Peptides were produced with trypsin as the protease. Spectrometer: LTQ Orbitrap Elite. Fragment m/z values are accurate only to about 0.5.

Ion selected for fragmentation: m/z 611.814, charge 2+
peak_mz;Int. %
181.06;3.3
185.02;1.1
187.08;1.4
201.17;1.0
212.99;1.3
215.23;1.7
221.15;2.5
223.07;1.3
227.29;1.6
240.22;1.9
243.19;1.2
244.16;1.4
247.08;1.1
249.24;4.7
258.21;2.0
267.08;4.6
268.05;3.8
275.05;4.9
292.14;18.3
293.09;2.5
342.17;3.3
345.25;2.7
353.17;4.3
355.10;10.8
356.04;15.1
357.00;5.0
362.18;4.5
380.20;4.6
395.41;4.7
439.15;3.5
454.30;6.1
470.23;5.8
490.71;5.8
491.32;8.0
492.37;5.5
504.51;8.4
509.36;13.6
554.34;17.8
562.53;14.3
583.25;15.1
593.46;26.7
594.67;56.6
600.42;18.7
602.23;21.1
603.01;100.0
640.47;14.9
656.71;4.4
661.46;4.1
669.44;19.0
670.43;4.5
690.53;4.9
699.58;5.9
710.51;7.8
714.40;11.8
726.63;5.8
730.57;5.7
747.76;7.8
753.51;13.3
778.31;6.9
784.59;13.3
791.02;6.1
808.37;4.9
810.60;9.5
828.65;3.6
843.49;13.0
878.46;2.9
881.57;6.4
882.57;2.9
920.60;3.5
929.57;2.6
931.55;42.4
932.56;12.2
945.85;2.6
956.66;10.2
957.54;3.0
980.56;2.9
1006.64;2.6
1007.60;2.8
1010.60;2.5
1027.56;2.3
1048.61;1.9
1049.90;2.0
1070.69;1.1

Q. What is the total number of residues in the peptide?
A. Its length is 10 residues.

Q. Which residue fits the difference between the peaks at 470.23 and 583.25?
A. The distance between the peaks is 113.02, which fits the residue mass of leucine or isoleucine (L/I), 113.08.

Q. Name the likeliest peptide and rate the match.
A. DPEQLMNTLR(+6) 0.99

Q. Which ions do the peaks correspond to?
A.
181.06: y1
342.17: b3
395.41: y3
470.23: b4
491.32: y4-H2O
509.36: y4
554.34: y9++
583.25: b5
603.01: p-H2O++
640.47: y5
714.40: b6
753.51: y6
881.57: y7
882.57: y7 13C
929.57: b8
1010.60: y8

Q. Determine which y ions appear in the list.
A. y1, y3, y4, y5, y6, y7, y8 and y9.